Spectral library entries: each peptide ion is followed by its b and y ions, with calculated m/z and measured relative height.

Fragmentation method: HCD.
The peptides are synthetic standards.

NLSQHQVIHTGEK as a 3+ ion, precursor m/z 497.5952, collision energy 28
(147.113;7.7) (y1)
(228.134;13.9) (b2)
(286.145;1.4) (y5 2+)
(315.166;1.9) (b3)
(333.177;2.2) (y3)
(354.675;1.5) (b6 2+)
(434.225;6.1) (y4)
(524.780;16.3) (y9 2+)
(571.283;6.7) (y5)
(579.804;2.8) (b10 2+)
(588.810;4.9) (y10 2+)
(632.326;100.0) (y11 2+)
(672.836;2.5) (b12 2+)
(684.367;4.5) (y6)
(688.868;12.1) (y12 2+)
(783.436;4.3) (y7)
(807.411;3.6) (b7)
(911.495;2.9) (y8)
(1048.553;2.7) (y9)

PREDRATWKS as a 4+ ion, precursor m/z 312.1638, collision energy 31
(106.050;90.3) (y1)
(127.584;11.2) (b2 2+)
(218.782;30.2) (b5 3+)
(234.145;30.6) (y2)
(242.461;5.3) (b6 3+)
(249.619;9.4) (b4 2+)
(254.161;49.3) (b2)
(261.140;7.9) (y4 2+)
(327.670;100.0) (b5 2+)
(363.188;21.1) (b6 2+)
(383.204;21.5) (b3)
(383.532;11.8) (y9 3+)
(413.712;83.6) (b7 2+)
(420.224;18.5) (y3)
(498.231;38.8) (b4)
(506.752;26.2) (b8 2+)
(826.417;6.4) (b7)

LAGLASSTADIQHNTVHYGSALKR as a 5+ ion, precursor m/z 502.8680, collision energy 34
(175.119;96.7) (y1)
(185.128;75.5) (b2)
(242.150;100.0) (b3)
(311.175;19.5) (y8 3+)
(344.198;9.2) (y9 3+)
(355.234;13.1) (b4)
(397.730;10.9) (y7 2+)
(426.271;10.2) (b5)
(461.581;13.3) (y12 3+)
(466.259;66.1) (y8 2+)
(504.267;10.5) (y13 3+)
(574.367;11.7) (y5)
(580.304;44.6) (y15 3+)
(603.983;53.4) (y16 3+)
(623.339;29.0) (y11 2+)
(631.389;65.2) (y6)
(637.666;31.0) (y17 3+)
(646.322;10.5) (b19 3+)
(666.677;27.4) (y18 3+)
(691.868;55.7) (y12 2+)
(695.687;13.4) (y19 3+)
(719.366;19.4) (y20 3+)
(755.897;16.6) (y13 2+)
(794.452;74.7) (y7)
(812.439;19.5) (y14 2+)
(869.953;25.9) (y15 2+)
(905.471;19.3) (y16 2+)
(931.511;27.8) (y8)
(955.995;11.9) (y17 2+)
(1131.627;9.9) (y10)

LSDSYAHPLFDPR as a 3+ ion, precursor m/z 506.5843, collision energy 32
(175.119;10.1) (y1)
(201.123;7.9) (b2)
(272.172;100.0) (y2)
(316.150;0.7) (b3)
(372.706;1.4) (y6 2+)
(387.199;0.6) (y3)
(387.674;0.3) (b7 2+)
(403.182;0.4) (b4)
(441.235;4.8) (y7 2+)
(476.754;1.7) (y8 2+)
(534.267;1.6) (y4)
(558.285;1.6) (y9 2+)
(601.801;5.6) (y10 2+)
(647.351;1.7) (y5)
(659.315;8.5) (y11 2+)
(702.831;16.3) (y12 2+)
(744.404;35.5) (y6)
(774.342;0.4) (b7)
(871.394;0.7) (b8)
(881.463;9.2) (y7)
(952.500;4.2) (y8)
(1202.595;0.3) (y10)

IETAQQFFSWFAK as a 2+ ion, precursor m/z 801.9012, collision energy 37
(147.113;30.7) (y1)
(218.150;48.1) (y2)
(243.134;100.0) (b2)
(344.182;31.1) (b3)
(365.218;62.5) (y3)
(415.219;5.5) (b4)
(543.277;3.2) (b5)
(551.298;38.0) (y4)
(638.330;58.4) (y5)
(671.336;1.6) (b6)
(785.398;45.3) (y6)
(932.466;39.9) (y7)
(1060.525;16.5) (y8)
(1188.584;8.0) (y9)
(1259.621;6.3) (y10)
(1360.668;11.1) (y11)
(1489.711;1.8) (y12)

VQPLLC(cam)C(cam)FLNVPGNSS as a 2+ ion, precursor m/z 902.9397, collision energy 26
(228.134;6.1) (b2)
(307.125;1.6) (y3)
(438.271;1.6) (b4)
(461.199;100.0) (y5)
(551.355;2.6) (b5)
(560.267;7.4) (y6)
(674.310;1.5) (y7)
(711.386;1.7) (b6)
(871.416;3.2) (b7)
(1018.485;6.7) (b8)
(1131.569;5.1) (b9)
(1245.612;5.2) (b10)
(1344.680;25.8) (b11)
(1577.745;1.1) (y14)

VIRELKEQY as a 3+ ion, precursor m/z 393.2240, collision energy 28
(182.081;35.1) (y1)
(185.134;1.8) (b3 2+)
(213.160;5.3) (b2)
(249.655;2.4) (b4 2+)
(310.140;3.4) (y2)
(369.261;2.4) (b3)
(434.766;14.6) (b7 2+)
(483.256;32.3) (y7 2+)
(498.303;9.4) (b4)
(498.795;16.4) (b8 2+)
(539.798;100.0) (y8 2+)
(567.277;7.0) (y4)
(611.388;24.3) (b5)
(739.482;7.6) (b6)

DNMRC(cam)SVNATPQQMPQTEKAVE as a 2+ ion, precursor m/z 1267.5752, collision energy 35
(230.077;5.2) (b2)
(247.129;4.0) (y2)
(446.261;34.2) (y4)
(517.219;11.1) (b4)
(575.304;6.2) (y5)
(676.351;9.6) (y6)
(677.249;5.9) (b5)
(687.798;4.2) (b12 2+)
(751.827;8.6) (b13 2+)
(764.281;7.1) (b6)
(817.348;5.6) (b14 2+)
(863.350;20.7) (b7)
(901.463;46.1) (y8)
(977.393;22.4) (b8)
(1032.503;10.0) (y9)
(1048.430;23.9) (b9)
(1087.520;3.9) (y19 2+)
(1144.514;37.7) (b20 2+)
(1149.478;100.0) (b10)
(1194.049;9.4) (b21 2+)
(1210.062;5.6) (y21 2+)
(1374.589;9.1) (b12)
(1385.673;12.0) (y12)
(1502.647;7.2) (b13)
(1633.688;10.1) (b14)

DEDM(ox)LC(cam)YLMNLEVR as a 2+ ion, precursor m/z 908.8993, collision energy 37
(175.119;64.6) (y1)
(245.077;43.1) (b2)
(274.187;58.8) (y2)
(360.104;95.4) (b3)
(403.230;21.4) (y3)
(507.139;27.0) (b4)
(516.314;13.2) (y4)
(620.223;8.2) (b5)
(630.357;37.8) (y5)
(761.397;72.0) (y6)
(874.482;77.1) (y7)
(1037.545;85.6) (y8)
(1197.575;100.0) (y9)
(1310.660;39.9) (y10)

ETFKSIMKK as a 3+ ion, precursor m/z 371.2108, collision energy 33
(147.113;100.0) (y1)
(203.628;6.8) (y3 2+)
(275.208;92.2) (y2)
(303.686;4.6) (y5 2+)
(367.733;11.5) (y6 2+)
(406.248;98.5) (y3)
(441.267;10.0) (y7 2+)
(483.260;2.9) (b8 2+)
(491.791;5.0) (y8 2+)
(519.332;19.0) (y4)
(606.364;71.5) (y5)
(734.459;19.5) (y6)

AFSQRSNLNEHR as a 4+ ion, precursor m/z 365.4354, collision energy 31
(156.593;7.4) (y2 2+)
(175.119;100.0) (y1)
(219.113;9.4) (b2)
(278.135;10.4) (y4 2+)
(312.178;84.2) (y2)
(414.210;10.5) (y10 3+)
(441.220;53.0) (y3)
(513.265;17.7) (y8 2+)
(555.263;91.7) (y4)
(574.278;32.5) (b10 2+)
(577.295;48.2) (y9 2+)
(620.811;84.4) (y10 2+)
(668.347;9.9) (y5)